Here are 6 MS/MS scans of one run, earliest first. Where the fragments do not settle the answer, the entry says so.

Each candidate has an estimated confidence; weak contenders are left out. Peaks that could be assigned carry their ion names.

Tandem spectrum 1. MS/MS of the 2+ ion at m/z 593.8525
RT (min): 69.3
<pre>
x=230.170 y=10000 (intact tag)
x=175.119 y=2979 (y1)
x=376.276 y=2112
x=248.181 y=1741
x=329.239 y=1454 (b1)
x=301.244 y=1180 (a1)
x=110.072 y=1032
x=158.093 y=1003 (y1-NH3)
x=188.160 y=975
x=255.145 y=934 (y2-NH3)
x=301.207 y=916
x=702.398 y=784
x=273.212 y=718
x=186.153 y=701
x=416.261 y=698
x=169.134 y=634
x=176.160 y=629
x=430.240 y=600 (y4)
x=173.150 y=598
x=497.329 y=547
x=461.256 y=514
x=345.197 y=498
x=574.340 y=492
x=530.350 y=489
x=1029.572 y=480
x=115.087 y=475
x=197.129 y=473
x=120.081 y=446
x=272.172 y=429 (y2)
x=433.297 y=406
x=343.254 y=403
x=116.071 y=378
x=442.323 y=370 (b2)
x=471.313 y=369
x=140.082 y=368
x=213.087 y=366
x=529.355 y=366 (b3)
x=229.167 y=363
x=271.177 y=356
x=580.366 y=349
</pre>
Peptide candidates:
* [TMT6plex]-VISVEASPR | 75%
* [TMT6plex]-VVTLDGTPR | 5%
Different peptides fit this precursor.

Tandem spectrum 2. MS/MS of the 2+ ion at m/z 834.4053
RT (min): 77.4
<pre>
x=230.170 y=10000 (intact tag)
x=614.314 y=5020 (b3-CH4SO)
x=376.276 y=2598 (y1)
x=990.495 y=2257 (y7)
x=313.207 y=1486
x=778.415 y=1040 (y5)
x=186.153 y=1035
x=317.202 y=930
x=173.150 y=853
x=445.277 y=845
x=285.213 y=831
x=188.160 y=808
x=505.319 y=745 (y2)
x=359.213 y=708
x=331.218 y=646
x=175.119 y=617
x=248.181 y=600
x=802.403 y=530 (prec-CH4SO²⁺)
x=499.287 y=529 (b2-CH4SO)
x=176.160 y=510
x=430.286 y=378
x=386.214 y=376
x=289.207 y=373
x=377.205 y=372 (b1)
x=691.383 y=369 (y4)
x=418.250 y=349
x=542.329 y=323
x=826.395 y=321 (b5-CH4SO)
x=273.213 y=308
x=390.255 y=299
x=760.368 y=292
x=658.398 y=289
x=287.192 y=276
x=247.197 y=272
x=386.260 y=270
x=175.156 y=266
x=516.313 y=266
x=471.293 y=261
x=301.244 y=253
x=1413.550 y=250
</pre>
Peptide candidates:
* [TMT6plex]-M[Oxidation]WDPDSGEEK[TMT6plex] | 90%
Modified residues: a TMT 6/10/11-plex tag on the N-terminus, oxidation on M1 and a TMT 6/10/11-plex tag on K10
Share of listed intensity explained: 61%
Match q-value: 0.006

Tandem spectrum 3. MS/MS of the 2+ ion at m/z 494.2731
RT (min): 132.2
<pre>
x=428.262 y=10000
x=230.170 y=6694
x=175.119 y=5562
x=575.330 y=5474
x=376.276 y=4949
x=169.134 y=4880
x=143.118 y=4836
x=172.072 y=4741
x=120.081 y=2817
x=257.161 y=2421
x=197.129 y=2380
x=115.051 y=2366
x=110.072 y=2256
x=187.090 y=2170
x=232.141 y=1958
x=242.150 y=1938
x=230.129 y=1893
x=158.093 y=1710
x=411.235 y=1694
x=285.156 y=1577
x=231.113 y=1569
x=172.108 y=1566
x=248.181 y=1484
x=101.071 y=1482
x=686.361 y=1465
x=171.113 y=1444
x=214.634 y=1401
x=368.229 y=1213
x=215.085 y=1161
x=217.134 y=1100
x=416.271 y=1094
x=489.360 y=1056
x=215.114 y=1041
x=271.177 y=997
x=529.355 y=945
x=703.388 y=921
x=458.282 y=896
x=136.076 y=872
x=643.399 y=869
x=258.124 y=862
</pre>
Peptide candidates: not identified

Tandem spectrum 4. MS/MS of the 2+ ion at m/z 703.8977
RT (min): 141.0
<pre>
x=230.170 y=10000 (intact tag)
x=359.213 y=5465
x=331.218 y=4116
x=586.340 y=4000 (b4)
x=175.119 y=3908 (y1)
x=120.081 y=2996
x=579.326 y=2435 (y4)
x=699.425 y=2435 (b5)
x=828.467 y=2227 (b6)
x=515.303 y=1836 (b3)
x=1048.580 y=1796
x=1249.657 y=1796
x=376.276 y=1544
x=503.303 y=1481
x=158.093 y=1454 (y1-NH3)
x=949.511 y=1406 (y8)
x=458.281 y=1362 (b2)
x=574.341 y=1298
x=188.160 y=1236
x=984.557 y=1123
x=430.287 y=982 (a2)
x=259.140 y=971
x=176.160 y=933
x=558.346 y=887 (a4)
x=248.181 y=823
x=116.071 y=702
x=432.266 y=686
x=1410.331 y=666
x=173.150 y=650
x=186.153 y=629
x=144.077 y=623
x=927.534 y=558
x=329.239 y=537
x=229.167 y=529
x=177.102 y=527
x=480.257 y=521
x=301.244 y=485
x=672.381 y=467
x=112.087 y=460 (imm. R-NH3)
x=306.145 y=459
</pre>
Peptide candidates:
* [TMT6plex]-DIGALEQYIR | 85%
Modified residues: a TMT 6/10/11-plex tag on the N-terminus
Share of listed intensity explained: 50%
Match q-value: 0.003

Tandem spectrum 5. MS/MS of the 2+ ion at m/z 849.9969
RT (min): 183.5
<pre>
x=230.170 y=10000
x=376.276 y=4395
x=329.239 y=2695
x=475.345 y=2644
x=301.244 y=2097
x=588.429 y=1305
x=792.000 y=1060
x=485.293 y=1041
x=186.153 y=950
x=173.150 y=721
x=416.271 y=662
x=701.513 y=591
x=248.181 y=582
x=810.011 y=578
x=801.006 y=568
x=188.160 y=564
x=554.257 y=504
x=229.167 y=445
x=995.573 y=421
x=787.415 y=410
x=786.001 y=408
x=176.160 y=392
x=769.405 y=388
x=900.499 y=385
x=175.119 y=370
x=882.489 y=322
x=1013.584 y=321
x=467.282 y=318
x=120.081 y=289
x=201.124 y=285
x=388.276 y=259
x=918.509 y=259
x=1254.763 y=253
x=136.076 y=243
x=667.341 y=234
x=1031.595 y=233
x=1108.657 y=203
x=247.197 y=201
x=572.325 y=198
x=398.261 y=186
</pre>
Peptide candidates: unknown

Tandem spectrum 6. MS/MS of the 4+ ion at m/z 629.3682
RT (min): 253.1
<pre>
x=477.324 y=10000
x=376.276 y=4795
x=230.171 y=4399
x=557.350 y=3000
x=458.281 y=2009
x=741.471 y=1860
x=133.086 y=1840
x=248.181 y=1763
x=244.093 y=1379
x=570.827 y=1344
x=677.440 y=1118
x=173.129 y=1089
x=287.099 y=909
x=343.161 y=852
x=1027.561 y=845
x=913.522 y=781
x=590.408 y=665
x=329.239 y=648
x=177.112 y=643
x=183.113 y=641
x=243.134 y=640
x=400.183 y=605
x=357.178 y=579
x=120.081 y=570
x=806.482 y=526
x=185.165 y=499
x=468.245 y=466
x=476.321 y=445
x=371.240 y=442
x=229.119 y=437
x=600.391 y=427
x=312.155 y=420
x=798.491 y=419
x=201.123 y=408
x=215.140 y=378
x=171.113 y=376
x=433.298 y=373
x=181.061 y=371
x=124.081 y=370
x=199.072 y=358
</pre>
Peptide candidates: not identified

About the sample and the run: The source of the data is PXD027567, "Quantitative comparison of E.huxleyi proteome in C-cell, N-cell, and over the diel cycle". Species of origin: Emiliania huxleyi. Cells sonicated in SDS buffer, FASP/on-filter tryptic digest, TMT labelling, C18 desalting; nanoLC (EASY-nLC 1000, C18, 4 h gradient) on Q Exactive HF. The protein sample was treated with trypsin for digestion. The mass spectrometer used was Q Exactive HF, with HCD as the fragmentation method.